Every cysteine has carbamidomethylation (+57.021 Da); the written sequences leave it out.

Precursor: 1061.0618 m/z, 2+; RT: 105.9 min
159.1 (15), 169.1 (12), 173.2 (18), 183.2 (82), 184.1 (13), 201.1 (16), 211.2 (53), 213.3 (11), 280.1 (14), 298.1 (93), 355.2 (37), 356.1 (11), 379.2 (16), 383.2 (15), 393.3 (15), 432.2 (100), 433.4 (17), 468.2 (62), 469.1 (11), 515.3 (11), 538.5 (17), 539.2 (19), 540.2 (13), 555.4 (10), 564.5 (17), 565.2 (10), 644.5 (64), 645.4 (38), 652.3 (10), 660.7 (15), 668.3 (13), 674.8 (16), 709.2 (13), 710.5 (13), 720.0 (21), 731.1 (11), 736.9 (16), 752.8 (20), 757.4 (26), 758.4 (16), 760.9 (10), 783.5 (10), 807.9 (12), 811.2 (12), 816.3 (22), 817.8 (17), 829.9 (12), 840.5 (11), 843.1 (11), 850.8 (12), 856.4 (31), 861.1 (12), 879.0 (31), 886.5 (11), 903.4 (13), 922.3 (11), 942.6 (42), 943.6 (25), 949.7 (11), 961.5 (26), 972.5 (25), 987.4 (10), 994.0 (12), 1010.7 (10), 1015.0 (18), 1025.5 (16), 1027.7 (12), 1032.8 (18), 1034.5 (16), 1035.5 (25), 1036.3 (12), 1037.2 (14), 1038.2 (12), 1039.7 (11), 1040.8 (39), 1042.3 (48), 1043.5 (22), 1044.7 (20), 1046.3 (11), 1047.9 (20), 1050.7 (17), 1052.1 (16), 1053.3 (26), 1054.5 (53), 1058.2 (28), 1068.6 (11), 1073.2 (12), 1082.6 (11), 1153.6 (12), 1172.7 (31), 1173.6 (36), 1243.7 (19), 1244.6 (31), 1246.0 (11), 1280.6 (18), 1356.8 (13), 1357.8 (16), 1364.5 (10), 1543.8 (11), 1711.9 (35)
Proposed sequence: SLPIPAWLAETGGALPDWRA
Estimated probability: 99%
Other possibilities: none close
Mods: none
Matched intensity: 30%
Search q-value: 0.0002
Interpreted peaks:
432.2: y3
298.1: b3
183.2: b2-H2O
644.5: y5
942.6: y9
1172.7: y11
856.4: y16++
757.4: y6
943.6: y9 isotope
1243.7: y12
173.2: a2
201.1: b2
758.4: y6 isotope
1052.1: parent-H2O++
159.1: imm. W
393.3: b4-H2O
1356.8: y13
850.8: a8
949.7: b9

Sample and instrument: Sample species: Methylorubrum extorquens PA1. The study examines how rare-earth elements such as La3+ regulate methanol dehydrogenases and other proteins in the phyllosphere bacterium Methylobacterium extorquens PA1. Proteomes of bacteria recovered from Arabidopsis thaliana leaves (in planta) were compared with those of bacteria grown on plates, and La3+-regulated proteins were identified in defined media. Experimental condition: strain: PA1; material: bacterial cells; setting: in planta (Arabidopsis thaliana phyllosphere). The digestion used trypsin. The peptide ions were fragmented by HCD; the mass spectrometer was Orbitrap Fusion. Low-resolution MS/MS; allow 0.5 m/z on fragment masses.